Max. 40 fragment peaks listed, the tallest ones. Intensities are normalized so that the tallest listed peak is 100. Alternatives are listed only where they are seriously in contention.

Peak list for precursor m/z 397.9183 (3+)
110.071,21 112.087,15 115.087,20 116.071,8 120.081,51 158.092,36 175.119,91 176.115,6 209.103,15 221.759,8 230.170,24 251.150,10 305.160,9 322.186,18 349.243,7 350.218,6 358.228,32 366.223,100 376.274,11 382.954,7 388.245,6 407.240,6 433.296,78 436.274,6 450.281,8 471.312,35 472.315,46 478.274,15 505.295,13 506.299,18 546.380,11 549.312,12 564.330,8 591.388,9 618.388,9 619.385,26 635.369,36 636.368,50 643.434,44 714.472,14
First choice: AGVLHAPLGK[TMT6plex] (firm)
PTMs: a TMT 6/10/11-plex tag on K10
Elemental formula: C52[13C]4H95N14[15N]O13
Theoretical neutral mass: 1190.7338 Da
Explained intensity: 28%
Backbone bonds with an ion: 5 of 9
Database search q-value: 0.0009
Organism: Oceanidesulfovibrio marinus
Neutral mass: 1190.733 Da
Residues the ladder does not order: A1-H5
Fragment assignments:
mz,ion
110.07,immonium H
230.17,intact tag
322.19,int. LHA
350.22,int. VLH
376.27,y1
407.24,int. GVLH
433.30,y2
450.28,a5
478.27,b5
546.38,y3
549.31,b6
643.43,y4
714.47,y5

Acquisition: This one is from Oceanidesulfovibrio marinus. Conditions of this sample: run type: fraction series; strain: CS1; material: cells. The protease here was trypsin. Run on Q Exactive Plus, fragmented with HCD.